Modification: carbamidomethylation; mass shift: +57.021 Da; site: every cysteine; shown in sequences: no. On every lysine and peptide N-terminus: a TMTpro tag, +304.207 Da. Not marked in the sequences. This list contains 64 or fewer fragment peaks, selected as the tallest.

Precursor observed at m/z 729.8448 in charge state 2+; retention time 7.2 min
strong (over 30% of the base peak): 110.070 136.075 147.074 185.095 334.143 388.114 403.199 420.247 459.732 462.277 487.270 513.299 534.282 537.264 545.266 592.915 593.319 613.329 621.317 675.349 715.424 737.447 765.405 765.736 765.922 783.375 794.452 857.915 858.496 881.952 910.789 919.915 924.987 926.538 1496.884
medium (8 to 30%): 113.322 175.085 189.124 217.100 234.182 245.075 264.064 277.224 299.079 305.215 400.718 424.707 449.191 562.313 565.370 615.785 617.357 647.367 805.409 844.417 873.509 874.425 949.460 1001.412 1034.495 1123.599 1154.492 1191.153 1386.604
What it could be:
1) DNSPSSCAGLF (confidence 0.45)
Peak labels:
* 420.25 = b1
* 534.28 = b2
* 621.32 = b3
* 805.41 = b5
* 874.43 = b6-H2O
* 593.32 = a3
* 305.22 = cleaved tag

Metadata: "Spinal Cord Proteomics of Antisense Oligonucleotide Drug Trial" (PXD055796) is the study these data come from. Species: Homo sapiens. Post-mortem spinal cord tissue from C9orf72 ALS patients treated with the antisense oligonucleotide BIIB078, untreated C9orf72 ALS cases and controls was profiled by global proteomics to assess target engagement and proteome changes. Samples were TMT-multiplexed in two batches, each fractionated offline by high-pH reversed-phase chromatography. Digestion: trypsin. Spectra were recorded on Orbitrap Astral using HCD fragmentation.